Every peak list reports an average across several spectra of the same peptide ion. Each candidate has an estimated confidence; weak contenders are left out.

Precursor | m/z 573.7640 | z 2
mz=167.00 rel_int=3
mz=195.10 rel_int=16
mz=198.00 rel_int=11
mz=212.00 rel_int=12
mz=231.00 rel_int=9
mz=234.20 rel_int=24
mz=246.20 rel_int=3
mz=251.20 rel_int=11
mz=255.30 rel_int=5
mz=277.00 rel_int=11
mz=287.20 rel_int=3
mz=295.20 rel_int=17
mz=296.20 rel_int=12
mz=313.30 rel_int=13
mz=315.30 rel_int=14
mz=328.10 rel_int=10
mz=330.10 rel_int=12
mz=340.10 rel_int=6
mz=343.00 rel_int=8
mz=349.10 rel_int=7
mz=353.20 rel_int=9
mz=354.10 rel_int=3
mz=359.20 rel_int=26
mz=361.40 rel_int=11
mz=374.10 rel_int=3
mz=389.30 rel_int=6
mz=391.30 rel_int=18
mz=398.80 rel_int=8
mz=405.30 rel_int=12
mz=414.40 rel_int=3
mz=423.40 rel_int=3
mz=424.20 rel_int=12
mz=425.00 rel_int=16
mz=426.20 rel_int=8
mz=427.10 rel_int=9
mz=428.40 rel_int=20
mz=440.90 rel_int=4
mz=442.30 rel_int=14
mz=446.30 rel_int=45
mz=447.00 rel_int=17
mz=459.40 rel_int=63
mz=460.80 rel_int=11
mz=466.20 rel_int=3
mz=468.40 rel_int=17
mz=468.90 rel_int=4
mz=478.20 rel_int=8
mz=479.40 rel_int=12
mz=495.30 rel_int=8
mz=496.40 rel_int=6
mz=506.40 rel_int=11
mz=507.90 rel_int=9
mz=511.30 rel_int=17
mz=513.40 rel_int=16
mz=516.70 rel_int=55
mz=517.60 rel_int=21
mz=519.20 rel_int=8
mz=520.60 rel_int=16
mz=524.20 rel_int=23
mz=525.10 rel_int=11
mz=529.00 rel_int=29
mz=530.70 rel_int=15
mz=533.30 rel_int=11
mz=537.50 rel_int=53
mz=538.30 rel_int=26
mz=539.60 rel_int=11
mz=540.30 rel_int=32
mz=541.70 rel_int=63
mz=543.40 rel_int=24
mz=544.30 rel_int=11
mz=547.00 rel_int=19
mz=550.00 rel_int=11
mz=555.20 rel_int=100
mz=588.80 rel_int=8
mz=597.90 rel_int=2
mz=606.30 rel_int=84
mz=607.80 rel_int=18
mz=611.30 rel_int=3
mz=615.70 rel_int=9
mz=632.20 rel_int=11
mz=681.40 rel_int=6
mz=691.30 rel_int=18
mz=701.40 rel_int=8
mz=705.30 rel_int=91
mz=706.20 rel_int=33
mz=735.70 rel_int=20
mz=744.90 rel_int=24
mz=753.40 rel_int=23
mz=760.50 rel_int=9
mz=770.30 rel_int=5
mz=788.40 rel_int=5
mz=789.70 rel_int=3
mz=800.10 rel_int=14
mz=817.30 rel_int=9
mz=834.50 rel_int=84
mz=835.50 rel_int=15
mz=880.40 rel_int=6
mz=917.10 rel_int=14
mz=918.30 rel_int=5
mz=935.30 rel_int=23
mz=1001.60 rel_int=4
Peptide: NPTEVC[Carbamidomethyl]SPSR
Match confidence: secure, 99%
Other contenders: none close
Share of listed intensity explained: 35%; Protein match: Tripeptidyl-peptidase 2 homolog (tpp2, Q9UT05); Residues: 544-553; Taxon: Schizosaccharomyces pombe; Order taken from the database: P8-R10
Fragment assignments:
359.20 y3
446.30 y4
606.30 y5
705.30 y6
834.50 y7
935.30 y8
468.40 y8^2
516.70 y9^2
212.00 b2
313.30 b3
442.30 b4
701.40 b6
788.40 b7
195.10 b2-NH3
295.20 b3-H2O
424.20 b4-H2O
524.20 b5-NH3
770.30 b7-H2O
414.40 a4
525.10 b5-NH3 M+1
706.20 y6 M+1
835.50 y7 M+1

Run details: The analysed material came from Schizosaccharomyces pombe. The peptide ions were fragmented by CID. MS2 resolution: low (0.5 m/z tolerance).